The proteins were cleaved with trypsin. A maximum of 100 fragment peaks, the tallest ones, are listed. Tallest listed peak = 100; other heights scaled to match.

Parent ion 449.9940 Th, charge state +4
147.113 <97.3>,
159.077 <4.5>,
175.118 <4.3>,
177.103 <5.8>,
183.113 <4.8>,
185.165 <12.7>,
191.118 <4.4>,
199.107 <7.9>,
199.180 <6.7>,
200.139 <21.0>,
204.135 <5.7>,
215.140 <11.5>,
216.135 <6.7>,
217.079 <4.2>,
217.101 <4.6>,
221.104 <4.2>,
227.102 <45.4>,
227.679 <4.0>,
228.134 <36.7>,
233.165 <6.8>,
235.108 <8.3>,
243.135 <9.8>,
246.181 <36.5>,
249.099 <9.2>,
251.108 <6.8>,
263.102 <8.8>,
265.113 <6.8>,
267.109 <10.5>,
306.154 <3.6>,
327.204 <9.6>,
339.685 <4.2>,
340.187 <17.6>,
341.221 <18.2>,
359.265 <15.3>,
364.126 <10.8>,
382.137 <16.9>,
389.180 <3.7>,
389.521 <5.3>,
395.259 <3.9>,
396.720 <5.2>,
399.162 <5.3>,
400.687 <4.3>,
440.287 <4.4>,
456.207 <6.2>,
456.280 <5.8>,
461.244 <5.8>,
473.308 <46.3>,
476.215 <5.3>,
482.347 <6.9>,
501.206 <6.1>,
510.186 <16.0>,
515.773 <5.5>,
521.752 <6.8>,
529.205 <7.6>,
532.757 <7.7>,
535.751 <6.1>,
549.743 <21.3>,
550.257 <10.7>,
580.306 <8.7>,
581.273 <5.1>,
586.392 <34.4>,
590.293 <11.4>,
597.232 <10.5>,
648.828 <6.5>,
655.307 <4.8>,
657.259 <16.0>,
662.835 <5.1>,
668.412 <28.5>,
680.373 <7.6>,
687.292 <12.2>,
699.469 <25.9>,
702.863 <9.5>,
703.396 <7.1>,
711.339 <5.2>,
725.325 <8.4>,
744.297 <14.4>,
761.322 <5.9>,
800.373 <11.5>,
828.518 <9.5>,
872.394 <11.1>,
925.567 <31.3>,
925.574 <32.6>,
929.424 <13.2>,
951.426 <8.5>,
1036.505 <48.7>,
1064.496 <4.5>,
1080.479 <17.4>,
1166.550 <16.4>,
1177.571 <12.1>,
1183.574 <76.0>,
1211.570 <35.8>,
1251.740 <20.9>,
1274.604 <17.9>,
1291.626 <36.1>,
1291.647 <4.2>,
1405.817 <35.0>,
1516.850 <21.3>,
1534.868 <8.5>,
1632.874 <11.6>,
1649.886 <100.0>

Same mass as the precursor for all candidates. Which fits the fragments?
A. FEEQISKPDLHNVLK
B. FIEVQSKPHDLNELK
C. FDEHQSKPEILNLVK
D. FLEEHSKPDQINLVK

C fits best. The b and y ion matches total 5 for A, 2 for B, 19 for C and 8 for D.

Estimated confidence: 99%
Explained peaks: y14 = 1649.89, y1 = 147.11, a10 = 1183.57, y4 = 473.31, PE internal = 227.10, LN internal = 228.13, y2 = 246.18, b10 = 1211.57, y12 = 1405.82, y5 = 586.39, y8 = 925.57, y6 = 699.47, b9++ = 549.74, y13-H2O = 1516.85, LN-CO internal = 200.14, y11-NH3 = 1251.74, ILN internal = 341.22, PEI internal = 340.19, b9-H2O = 1080.48, DEH internal = 382.14, b5 = 657.26, y3 = 359.27, b6 = 744.30, y14-NH3 = 1632.87, EI-CO internal = 215.14, b7 = 872.39, DEH-H2O internal = 364.13, EH internal = 267.11, EI internal = 243.14, NLV internal = 327.20, y7 = 828.52, EH-H2O internal = 249.10, b2 = 263.10, b8-H2O = 951.43, y13 = 1534.87, a2 = 235.11, PE-CO internal = 199.11, b4 = 529.21, SK internal = 216.14, a4 = 501.21, y4-NH3 = 456.28, b8-H2O++ = 476.22, b12-NH3++ = 711.34, b11++ = 662.84, LNLV internal = 440.29